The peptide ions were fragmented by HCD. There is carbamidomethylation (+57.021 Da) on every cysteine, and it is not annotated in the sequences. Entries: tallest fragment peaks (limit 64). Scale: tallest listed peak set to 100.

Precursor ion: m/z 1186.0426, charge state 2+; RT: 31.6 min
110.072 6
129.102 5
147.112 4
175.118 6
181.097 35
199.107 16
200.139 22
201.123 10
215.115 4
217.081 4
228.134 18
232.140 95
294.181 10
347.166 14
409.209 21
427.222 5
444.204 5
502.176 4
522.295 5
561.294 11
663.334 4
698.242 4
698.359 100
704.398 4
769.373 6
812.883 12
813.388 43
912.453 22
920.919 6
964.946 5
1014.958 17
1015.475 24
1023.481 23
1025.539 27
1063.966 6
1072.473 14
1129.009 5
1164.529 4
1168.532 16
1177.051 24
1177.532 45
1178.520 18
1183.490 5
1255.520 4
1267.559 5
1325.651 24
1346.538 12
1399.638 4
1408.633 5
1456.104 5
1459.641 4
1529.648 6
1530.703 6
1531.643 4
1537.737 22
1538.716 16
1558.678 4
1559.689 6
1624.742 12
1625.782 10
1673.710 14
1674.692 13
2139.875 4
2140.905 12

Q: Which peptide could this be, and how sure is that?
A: NIDTSSESPDHYLVDHTLDGR
Conf.: confident

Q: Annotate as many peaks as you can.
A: Imm-H (110.07) | y1 (175.12) | a2 (200.14) | y2-NH3 (215.12) | internal DT (217.08) | b2 (228.13) | y2 (232.14) | y3 (347.17) | b4 (444.20) | y5 (561.29) | y11++ (663.33) | y6 (698.36) | y13++ (769.37) | y14++ (812.88) | y7 (813.39) | y8 (912.45) | y16++ (920.92) | y18++ (1014.96) | y9 (1025.54) | y19-NH3++ (1063.97) | y19++ (1072.47) | y20++ (1129.01) | parent-H2O++ (1177.05) | parent-NH3++ (1177.53) | b11 (1183.49) | y11 (1325.65) | b12 (1346.54) | b13 (1459.64) | a14 (1530.70) | y13 (1537.74) | b14 (1558.68) | b14 isotope (1559.69) | y14 (1624.74) | b15 (1673.71)

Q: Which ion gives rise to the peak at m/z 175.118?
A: m/z 175.118, ion y1, the last residue (R), charge 1+.

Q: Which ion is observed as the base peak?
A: m/z: 698.359 | Ion: y6 | Description: the last 6 residues (HTLDGR), charge 1+